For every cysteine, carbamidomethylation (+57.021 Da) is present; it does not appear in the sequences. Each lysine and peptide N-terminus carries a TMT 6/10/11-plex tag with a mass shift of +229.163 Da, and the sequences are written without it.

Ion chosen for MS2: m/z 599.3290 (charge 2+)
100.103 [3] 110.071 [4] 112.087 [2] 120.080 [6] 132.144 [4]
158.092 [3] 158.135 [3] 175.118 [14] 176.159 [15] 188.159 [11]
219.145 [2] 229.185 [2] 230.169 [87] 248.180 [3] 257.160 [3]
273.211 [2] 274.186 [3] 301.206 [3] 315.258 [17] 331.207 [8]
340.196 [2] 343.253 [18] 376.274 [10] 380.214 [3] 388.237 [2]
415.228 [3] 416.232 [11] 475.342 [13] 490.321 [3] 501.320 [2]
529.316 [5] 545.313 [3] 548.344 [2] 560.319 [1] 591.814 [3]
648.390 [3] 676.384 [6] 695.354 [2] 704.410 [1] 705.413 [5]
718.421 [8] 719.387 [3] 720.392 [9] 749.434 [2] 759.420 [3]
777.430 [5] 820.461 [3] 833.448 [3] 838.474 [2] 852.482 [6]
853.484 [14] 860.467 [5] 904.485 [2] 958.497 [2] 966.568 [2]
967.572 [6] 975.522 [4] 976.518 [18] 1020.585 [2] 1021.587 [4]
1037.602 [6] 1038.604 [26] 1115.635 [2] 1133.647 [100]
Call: ADLFTM[Oxidation]VR - very likely, 90%
Calculated monoisotopic mass: 1196.6426 Da
Error: +0.7 ppm
Matched intensity: 33%
Bonds covered: 7 of 7
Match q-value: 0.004
Protein's organism: Nematostella vectensis
Peaks accounted for:
100.103 [3][?] 110.071 [4][?] 112.087 [2][imm. R-NH3] 120.080 [6][imm. F] 132.144 [4][?]
158.092 [3][y1-NH3] 158.135 [3][?] 175.118 [14][y1] 176.159 [15][?] 188.159 [11][?]
219.145 [2][?] 229.185 [2][?] 230.169 [87][cleaved tag] 248.180 [3][?] 257.160 [3][y2-NH3]
273.211 [2][a1] 274.186 [3][y2] 301.206 [3][b1] 315.258 [17][?] 331.207 [8][?]
340.196 [2][?] 343.253 [18][?] 376.274 [10][?] 380.214 [3][?] 388.237 [2][a2]
415.228 [3][?] 416.232 [11][b2] 475.342 [13][?] 490.321 [3][?] 501.320 [2][a3]
529.316 [5][b3] 545.313 [3][?] 548.344 [2][?] 560.319 [1][?] 591.814 [3][?]
648.390 [3][a4] 676.384 [6][b4] 695.354 [2][?] 704.410 [1][?] 705.413 [5][?]
718.421 [8][y6-CH4SO] 719.387 [3][?] 720.392 [9][?] 749.434 [2][a5] 759.420 [3][b5-H2O]
777.430 [5][b5] 820.461 [3][?] 833.448 [3][y7-CH4SO] 838.474 [2][?] 852.482 [6][?]
853.484 [14][?] 860.467 [5][b6-CH4SO] 904.485 [2][?] 958.497 [2][?] 966.568 [2][?]
967.572 [6][?] 975.522 [4][?] 976.518 [18][?] 1020.585 [2][?] 1021.587 [4][?]
1037.602 [6][?] 1038.604 [26][?] 1115.635 [2][?] 1133.647 [100][?]

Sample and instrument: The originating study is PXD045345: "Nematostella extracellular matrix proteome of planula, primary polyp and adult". Species sampled: Nematostella vectensis. The sample: material: decellularized mesoglea (extracellular matrix). For digestion, trypsin was used. Tandem mass spectra were obtained on Q Exactive.